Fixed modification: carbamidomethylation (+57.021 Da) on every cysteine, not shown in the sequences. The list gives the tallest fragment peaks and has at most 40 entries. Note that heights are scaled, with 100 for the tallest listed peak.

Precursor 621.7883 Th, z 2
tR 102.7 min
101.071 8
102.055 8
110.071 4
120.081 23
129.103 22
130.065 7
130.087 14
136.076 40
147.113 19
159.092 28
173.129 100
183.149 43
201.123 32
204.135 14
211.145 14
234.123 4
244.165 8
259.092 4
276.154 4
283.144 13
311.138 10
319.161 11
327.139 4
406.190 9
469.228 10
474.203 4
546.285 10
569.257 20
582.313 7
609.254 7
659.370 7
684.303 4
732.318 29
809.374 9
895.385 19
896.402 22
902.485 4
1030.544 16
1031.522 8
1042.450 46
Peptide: TVFYYYGSDK
Conf.: 99%
Competing matches: none
Modifications: none | Elemental formula: C60H79N11O18 | Explained intensity: 60% | Bonds covered: 6 of 9 | From protein: Src kinase-associated phosphoprotein 2 (SKAP2, O75563) | Taxon: Homo sapiens | Neutral mass: 1241.562 Da | Order not fixed by the main ion series: T1-V2, G7-D9
Interpreted peaks: 120.08 (F immonium) | 129.10 (y1-H2O) | 130.09 (y1-NH3) | 136.08 (Y immonium) | 147.11 (y1) | 173.13 (a2) | 201.12 (b2) | 283.14 (FY-CO internal) | 311.14 (FY internal) | 406.19 (y4) | 474.20 (FYY internal) | 569.26 (y5) | 732.32 (y6) | 895.39 (y7) | 1042.45 (y8)

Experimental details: The sample derives from Homo sapiens. Peptides were generated by digestion with trypsin. Frag. method: HCD.